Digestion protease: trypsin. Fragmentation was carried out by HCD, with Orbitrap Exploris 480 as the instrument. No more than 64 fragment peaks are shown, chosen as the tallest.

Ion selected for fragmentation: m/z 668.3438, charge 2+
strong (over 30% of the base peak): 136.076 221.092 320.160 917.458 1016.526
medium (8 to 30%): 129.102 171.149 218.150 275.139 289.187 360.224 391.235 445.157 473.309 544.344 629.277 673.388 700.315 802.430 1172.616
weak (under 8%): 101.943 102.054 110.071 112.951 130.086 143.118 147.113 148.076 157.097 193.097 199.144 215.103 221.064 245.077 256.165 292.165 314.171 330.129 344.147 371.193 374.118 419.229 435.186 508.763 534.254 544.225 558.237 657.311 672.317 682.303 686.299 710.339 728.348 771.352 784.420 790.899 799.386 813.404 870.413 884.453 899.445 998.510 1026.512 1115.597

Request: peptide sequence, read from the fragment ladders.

Precursor neutral mass is 1334.673 Da (m/z 668.3438, charge state 2+).

y ions: C-terminus first, starting mass water plus a proton (19.018):
y1 147.113: +128.095 = K
y2 218.150: +71.037 = A
y3 289.187: +71.037 = A
y4 360.224: +71.037 = A
y5 473.309: +113.085 = L/I
y6 544.344: +71.035 = A
y7 673.388: +129.044 = E
y8 802.430: +129.042 = E
y9 917.458: +115.028 = D
y10 1016.526: +99.068 = V
y11 1115.597: +99.071 = V
y12 1172.616: +57.019 = G
Between the last y ion and the whole peptide (MH+): 163.06 = Y

b series, read from the N-terminus, starting from a proton (1.007):
b2 221.092: +220.085 = a gap that may be G + Y (this step gives no order)
b3 320.160: +99.068 = V
b4 419.229: +99.069 = V
b5 534.254: +115.025 = D

Sequence matched: YGVVDEEALAAAK (theoretical mass 1334.672 Da). Note that the steps do not separate L from I.

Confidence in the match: confident
Ions assigned: 102.054 -> E immonium, 129.102 -> y1-18, 130.086 -> y1-17, 136.076 -> Y immonium, 147.113 -> y1, 157.097 -> GV internal, 171.149 -> VV-28 internal, 193.097 -> a2, 199.144 -> VV internal, 215.103 -> VD internal, 218.150 -> y2, 221.092 -> b2, 245.077 -> DE internal, 256.165 -> GVV internal, 289.187 -> y3, 292.165 -> a3, 314.171 -> VVD internal, 320.160 -> b3, 330.129 -> EEA internal, 344.147 -> VDE internal, 360.224 -> y4, 371.193 -> GVVD internal, 374.118 -> DEE internal, 391.235 -> a4, 419.229 -> b4, 445.157 -> DEEA internal, 473.309 -> y5, 508.763 -> y10(2+), 534.254 -> b5, 544.344 -> y6, 673.388 -> y7, 784.420 -> y8-18, 802.430 -> y8, 899.445 -> y9-18, 917.458 -> y9, 998.510 -> y10-18, 1016.526 -> y10, 1115.597 -> y11, 1172.616 -> y12